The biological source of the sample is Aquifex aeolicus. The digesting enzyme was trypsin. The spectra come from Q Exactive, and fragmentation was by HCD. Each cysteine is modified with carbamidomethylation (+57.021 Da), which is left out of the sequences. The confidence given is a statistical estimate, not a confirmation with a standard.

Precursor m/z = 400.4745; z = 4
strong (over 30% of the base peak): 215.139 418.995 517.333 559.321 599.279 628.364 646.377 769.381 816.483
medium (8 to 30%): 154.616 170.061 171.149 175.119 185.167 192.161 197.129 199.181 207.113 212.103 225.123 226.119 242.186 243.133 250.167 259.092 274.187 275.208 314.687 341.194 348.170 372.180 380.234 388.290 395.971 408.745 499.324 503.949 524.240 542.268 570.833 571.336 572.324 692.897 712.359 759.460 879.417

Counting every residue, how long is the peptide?
The peptide is 15 residues long.

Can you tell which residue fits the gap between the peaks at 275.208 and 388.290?
Measured gap 113.082 versus residue mass 113.084: a match to leucine or isoleucine (L/I).

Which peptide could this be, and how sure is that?
AGSDKPNLGIEELKK
Chance of being right: 0.99

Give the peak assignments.
mz,ion
275.21,y_2
388.29,y_3
517.33,y_4
646.38,y_5
759.46,y_6
380.23,y_6^2+
816.48,y_7
408.75,y_7^2+
570.83,y_10^2+
499.32,y_4-18
250.17,y_4-18^2+
628.36,y_5-18
314.69,y_5-18^2+
395.97,prec-18^4+
571.34,y_10^2+ isotope

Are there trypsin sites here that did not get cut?
Cleavage did not occur after K14; the total is 1.

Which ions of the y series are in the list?
y2, y3, y4, y5, y6, y7 and y10.

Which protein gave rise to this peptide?
L-aspartate oxidase (nadB, O66973), residues 406 to 420.